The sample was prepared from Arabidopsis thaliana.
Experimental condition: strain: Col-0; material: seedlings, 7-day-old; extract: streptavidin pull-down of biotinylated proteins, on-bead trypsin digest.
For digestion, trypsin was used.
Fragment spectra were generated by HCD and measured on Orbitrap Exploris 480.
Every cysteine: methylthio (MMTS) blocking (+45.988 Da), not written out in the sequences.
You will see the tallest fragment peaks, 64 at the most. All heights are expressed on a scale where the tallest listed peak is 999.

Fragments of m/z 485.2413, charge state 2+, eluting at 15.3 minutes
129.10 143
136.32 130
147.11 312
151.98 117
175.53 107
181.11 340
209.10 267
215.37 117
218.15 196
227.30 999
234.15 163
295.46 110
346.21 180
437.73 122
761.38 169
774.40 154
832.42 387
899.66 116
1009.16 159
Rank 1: HASNDVAGAK (prob. 99%)
Calculated monoisotopic mass: 968.4676 Da; Share of listed intensity explained: 46%; Backbone bonds with an ion: 5 of 9; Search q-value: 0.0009
Assignments:
mz,ion
832.42,y9
181.11,a2
147.11,y1
209.10,b2
218.15,y2
346.21,y4
761.38,y8
129.10,y1-H2O